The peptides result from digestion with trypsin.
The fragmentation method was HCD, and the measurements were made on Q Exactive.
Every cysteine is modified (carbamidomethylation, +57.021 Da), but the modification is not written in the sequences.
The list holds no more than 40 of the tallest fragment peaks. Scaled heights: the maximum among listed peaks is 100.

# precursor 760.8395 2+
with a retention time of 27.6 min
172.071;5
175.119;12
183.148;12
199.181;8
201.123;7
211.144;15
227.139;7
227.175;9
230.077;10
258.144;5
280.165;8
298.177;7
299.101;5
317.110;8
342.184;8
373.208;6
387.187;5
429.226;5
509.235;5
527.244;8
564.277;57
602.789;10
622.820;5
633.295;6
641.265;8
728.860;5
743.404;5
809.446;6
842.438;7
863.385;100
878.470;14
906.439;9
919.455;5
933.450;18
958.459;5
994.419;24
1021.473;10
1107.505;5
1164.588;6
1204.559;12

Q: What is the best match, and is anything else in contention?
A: DNSPLMPSDPYER, 99%

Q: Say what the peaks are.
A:
m/z 175.12: y1
m/z 183.15: internal PL-CO
m/z 211.14: internal PL
m/z 230.08: b2
m/z 280.17: internal SPL-H2O
m/z 298.18: internal SPL
m/z 299.10: b3-H2O
m/z 317.11: b3
m/z 342.18: internal PLM
m/z 509.24: b5-H2O
m/z 527.24: b5
m/z 564.28: y4
m/z 602.79: y10++
m/z 641.27: b6-NH3
m/z 863.39: y7
m/z 994.42: y8
m/z 1107.51: y9
m/z 1204.56: y10

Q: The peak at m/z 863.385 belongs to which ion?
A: The signal at m/z 863.385 is annotated y7: the last 7 residues (PSDPYER), charge 1+.

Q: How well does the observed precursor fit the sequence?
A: The deviation from the calculated m/z of 760.8379 is +2.1 ppm.

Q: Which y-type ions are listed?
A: y1, y4, y7, y8, y9 and y10.